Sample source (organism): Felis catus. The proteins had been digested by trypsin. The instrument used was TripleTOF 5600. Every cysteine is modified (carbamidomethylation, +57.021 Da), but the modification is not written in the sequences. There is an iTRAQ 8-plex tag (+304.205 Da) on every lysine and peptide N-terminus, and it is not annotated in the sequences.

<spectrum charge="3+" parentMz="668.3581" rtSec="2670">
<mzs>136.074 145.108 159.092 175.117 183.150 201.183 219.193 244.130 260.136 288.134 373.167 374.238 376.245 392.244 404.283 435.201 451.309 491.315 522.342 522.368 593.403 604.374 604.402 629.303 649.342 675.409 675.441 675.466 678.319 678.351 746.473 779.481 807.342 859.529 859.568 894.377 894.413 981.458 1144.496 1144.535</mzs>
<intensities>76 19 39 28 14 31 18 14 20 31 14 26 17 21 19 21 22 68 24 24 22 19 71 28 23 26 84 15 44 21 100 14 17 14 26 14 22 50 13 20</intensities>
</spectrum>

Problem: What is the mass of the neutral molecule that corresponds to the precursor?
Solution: 2002.052 Da, where the mass equals 3 times (m/z − 1.00728).

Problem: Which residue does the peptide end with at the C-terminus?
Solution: R, arginine.

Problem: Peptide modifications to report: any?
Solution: No modification to report.

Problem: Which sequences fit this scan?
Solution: SVLAALYSSEGSVMER, probability 99%

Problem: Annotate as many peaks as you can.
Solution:
136.07,immonium Y
175.12,y1
244.13,internal-GSV
392.24,b1
435.20,y3
491.32,b2
604.40,b3
629.30,y11^2+
675.44,b4
678.32,y6
746.47,b5
859.57,b6
894.41,y8
1144.50,y10

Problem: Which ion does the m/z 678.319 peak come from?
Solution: The signal at m/z 678.319 corresponds to y6, namely the last 6 residues (GSVMER), charge 1+.

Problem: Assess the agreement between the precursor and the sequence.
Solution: The theoretical value, m/z 668.3522, yields a relative error of +8.8 ppm.